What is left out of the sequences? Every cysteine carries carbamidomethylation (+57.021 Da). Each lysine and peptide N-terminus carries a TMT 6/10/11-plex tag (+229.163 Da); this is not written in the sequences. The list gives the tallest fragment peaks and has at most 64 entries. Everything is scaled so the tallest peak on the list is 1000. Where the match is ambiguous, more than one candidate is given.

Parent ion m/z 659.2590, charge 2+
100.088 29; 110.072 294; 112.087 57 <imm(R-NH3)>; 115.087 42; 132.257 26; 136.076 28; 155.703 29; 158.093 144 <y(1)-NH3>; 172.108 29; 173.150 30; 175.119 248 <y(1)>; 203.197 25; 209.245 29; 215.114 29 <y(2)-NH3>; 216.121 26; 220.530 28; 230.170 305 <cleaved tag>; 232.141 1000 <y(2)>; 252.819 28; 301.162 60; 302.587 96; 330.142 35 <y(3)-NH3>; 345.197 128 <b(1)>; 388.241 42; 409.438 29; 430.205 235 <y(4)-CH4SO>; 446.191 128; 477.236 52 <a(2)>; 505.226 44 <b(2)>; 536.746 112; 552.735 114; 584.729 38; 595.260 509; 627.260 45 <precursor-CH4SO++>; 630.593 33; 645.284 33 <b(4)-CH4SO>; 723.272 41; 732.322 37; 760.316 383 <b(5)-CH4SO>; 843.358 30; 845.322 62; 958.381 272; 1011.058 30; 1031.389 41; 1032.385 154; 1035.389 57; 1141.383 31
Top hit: DCM(+15.99)GDM(+15.99)DGR
Confidence in the match: 0.98
Modified residues: oxidation on M3 and oxidation on M6
Molecular formula: C45[13C]4H81N14[15N]O21S3
Calculated monoisotopic mass: 1316.4998 Da
Organism: Mus musculus
Measured neutral mass: 1316.503 Da

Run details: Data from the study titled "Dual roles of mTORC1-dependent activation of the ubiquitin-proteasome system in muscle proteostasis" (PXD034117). This sample is of Mus musculus origin. Experimental condition: material: skeletal muscle. Peptides were generated by digestion with trypsin. Instrument of acquisition: Q Exactive HF.